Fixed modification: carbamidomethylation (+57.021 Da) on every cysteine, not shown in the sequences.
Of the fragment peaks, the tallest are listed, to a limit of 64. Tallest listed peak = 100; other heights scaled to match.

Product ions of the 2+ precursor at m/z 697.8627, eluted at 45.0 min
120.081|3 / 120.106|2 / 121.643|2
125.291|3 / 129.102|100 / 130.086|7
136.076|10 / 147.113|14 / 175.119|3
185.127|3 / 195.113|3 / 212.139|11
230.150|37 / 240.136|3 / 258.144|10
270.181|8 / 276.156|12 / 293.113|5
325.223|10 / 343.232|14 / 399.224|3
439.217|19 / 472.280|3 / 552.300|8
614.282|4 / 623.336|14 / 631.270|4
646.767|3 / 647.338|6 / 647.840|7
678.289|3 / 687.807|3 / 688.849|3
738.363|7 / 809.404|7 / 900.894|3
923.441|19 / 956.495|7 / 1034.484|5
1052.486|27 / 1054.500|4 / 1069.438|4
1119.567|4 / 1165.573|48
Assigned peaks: y1-H2O = 129.10; y10 = 1165.57; b2 = 230.15; y9 = 1052.49; y8 = 923.44; y3 = 439.22; b3 = 343.23; y5 = 623.34; y1 = 147.11; y2 = 276.16; b2-H2O = 212.14; imm. Y = 136.08; b3-H2O = 325.22; y2-H2O = 258.14; y4 = 552.30; y7 = 809.40; y11++ 13C = 647.84; y6 = 738.36; y1-NH3 = 130.09; b9 = 956.50; y11++ = 647.34; y9-H2O = 1034.48; YE internal = 293.11; b10 = 1119.57; b4 = 472.28; parent-H2O++ = 688.85; AL internal = 185.13
Likeliest peptide: TKLENADALYEK
Confidence: near certain, 99%
Lower-ranked matches: none in contention
Calculated mass: 1393.7089 Da | Precursor mass error: +1.4 ppm | Matched intensity: 88% | Backbone bonds with an ion: 11 of 11 | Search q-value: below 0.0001 | Source protein: GTP-binding protein YqeH (BATR1942_11155, A0ABM5LZ54) | Protein positions: 287-298 | Observed mass: 1393.711 Da

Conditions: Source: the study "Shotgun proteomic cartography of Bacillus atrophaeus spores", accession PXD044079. Sample origin: Bacillus atrophaeus ATCC 9372. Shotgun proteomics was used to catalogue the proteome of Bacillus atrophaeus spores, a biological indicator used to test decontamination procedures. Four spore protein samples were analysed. Experimental condition: strain: ATCC 9372; material: spores; extract: SDS-PAGE single band, trypsin digest. The digestion used trypsin. Mass spectrometer: Q Exactive HF.